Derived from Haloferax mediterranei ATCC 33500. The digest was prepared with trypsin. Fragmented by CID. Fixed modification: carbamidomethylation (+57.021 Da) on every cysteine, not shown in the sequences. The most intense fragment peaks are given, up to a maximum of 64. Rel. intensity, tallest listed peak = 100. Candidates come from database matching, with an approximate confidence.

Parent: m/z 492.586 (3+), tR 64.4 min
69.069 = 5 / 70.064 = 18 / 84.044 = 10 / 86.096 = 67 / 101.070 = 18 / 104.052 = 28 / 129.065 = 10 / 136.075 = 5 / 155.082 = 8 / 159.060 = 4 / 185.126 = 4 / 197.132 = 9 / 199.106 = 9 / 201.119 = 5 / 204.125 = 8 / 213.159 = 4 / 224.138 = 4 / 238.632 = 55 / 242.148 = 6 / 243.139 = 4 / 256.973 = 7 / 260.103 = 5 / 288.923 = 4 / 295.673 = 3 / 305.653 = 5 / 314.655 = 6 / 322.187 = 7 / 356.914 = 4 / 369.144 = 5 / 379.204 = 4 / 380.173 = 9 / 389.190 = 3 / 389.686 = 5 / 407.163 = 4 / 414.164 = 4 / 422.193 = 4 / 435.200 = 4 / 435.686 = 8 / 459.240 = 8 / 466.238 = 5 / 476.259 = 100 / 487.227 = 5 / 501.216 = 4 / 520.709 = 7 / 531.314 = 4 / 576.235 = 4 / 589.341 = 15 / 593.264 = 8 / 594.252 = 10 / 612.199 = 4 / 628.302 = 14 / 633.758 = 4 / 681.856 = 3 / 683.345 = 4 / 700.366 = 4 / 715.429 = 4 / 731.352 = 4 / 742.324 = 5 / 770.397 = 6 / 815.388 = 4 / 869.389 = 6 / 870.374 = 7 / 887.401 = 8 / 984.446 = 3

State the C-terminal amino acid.
Arginine, written R.

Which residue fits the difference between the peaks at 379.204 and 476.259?
Taking the difference yields 97.055, in agreement with proline (P), residue mass 97.053.

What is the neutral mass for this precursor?
The neutral mass is 1474.736 Da, from (m/z − 1.00728) × 3.

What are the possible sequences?
QIQNSGMQIPGFR 99%

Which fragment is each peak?
70.06  immonium P
84.04  immonium Q-NH3
86.10  immonium L/I
101.07  a1
104.05  immonium M
155.08  internal-PG
224.14  b2-H2O
238.63  y4++
242.15  b2
260.10  internal-MQ
322.19  y2
379.20  y3
466.24  b4-H2O
476.26  y4
589.34  y5
628.30  b6
700.37  y6-NH3
742.32  b7-NH3
869.39  b8-H2O
870.37  b8-NH3
887.40  b8

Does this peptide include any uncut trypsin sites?
None.